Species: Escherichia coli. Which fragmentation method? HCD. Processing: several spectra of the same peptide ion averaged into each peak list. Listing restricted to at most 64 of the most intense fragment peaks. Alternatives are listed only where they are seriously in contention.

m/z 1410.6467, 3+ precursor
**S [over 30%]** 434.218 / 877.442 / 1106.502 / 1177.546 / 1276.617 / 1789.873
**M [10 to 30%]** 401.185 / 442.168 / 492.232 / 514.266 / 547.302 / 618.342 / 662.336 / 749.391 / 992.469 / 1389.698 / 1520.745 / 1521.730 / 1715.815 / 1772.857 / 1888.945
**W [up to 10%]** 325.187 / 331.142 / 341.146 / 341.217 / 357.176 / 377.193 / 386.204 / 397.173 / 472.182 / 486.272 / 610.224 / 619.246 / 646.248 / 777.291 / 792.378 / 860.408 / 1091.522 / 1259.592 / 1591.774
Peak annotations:
y3+ +AMR 377.193
y4+ +G 434.218
y5+ +L 547.302
y6+ +A 618.342
y7+ +M 749.391
y8+ +Q 877.442
y9+ +D 992.469
y10+ +N 1106.502
y11+ +A 1177.546
y12+ +V 1276.617
y13+ +L 1389.698
y14+ +M 1520.745
y15+ +A 1591.774
y17+ +PT 1789.873
y18+ +V 1888.945
b6+ 646.248
b7+ +M 777.291
y8-NH3+ 860.408
y12-NH3+ 1259.592
y17-NH3+ 1772.857
int. QMA 331.142
int. LNE 357.176
int. PTAM 401.185
int. PTAML 514.266
y14+ isotope 1521.730
Proposed sequence: EGDWSAMSGFQQTMQMLNEGIVPTAMLVANDQMALGAMR (good, 90%)
Mods: none
Share of listed intensity explained: 79%
Backbone bonds with an ion: 17 of 38
From protein: Lactose operon repressor (lacI, P03023)
Position in protein: 217-255
Organism: Escherichia coli